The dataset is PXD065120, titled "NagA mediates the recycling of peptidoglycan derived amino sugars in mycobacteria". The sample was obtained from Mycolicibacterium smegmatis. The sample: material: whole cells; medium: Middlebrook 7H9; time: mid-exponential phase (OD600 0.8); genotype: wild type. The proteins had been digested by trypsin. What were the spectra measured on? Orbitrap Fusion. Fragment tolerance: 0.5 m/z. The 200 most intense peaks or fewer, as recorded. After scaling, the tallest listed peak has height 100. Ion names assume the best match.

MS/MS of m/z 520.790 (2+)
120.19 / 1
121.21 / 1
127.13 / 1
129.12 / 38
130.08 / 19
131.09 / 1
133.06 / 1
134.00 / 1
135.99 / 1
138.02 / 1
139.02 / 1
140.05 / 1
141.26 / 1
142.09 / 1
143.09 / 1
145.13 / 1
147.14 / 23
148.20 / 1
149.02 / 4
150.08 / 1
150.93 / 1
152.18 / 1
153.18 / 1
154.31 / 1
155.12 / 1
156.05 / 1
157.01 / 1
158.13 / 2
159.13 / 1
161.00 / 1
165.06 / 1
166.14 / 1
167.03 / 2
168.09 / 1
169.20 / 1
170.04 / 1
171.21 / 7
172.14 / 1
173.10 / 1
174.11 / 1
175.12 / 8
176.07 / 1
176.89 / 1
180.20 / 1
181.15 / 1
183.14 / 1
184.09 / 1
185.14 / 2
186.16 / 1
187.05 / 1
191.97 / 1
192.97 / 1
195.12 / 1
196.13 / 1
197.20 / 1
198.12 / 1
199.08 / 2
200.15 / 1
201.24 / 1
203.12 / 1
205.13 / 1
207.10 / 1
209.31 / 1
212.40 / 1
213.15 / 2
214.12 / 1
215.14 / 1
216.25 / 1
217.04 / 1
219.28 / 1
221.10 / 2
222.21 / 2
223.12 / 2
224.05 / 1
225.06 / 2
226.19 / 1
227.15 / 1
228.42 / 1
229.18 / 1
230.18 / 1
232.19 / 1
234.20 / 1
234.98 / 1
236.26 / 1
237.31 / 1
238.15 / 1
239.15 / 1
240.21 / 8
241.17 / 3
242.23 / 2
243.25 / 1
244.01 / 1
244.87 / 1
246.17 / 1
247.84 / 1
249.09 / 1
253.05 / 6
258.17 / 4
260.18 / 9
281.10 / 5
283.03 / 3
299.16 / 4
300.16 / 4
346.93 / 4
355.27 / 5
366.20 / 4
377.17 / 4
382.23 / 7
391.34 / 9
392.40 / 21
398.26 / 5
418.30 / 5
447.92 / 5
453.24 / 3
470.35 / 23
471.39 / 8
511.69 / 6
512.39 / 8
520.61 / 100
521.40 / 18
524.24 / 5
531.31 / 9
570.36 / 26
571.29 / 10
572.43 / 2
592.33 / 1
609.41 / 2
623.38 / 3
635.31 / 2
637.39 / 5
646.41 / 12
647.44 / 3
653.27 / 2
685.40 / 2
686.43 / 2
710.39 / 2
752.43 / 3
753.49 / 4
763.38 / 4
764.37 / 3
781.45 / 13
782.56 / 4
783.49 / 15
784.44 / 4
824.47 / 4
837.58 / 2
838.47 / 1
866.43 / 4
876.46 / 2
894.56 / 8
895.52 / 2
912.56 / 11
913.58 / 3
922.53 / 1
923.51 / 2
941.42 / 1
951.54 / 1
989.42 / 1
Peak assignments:
| m/z | ion |
|---|---|
| 147.14 | y(1) +K |
| 260.18 | y(2) +L |
| 418.30 | y(4) +SA |
| 531.31 | y(5) +L |
| 646.41 | y(6) +D |
| 783.49 | y(7) +H |
| 392.40 | y(7) 2+ |
| 912.56 | y(8) +E |
| 258.17 | b(2) +KE |
| 623.38 | b(5) +HDL |
| 710.39 | b(6) +S |
| 781.45 | b(7) +A |
| 391.34 | b(7) 2+ |
| 894.56 | b(8) +L |
| 129.12 | y(1)-H2O |
| 240.21 | b(2)-H2O |
| 377.17 | b(3)-H2O |
| 763.38 | b(7)-H2O |
| 876.46 | b(8)-H2O |
| 230.18 | a(2) |
| 511.69 | precursor-H2O 2+ |
| 647.44 | y(6) isotope |
| 782.56 | b(7) isotope |
| 784.44 | y(7) isotope |
| 913.58 | y(8) isotope |
Suggested sequence: KEHDLSALK (99%)
Theoretical neutral mass: 1039.5662 Da; Matched intensity: 36%; Bond coverage: 8 of 8; Protein match: Acetoacetyl-CoA synthase (MSMEG_6024, A0R511); Residues: 370-378; Precursor neutral mass: 1039.565 Da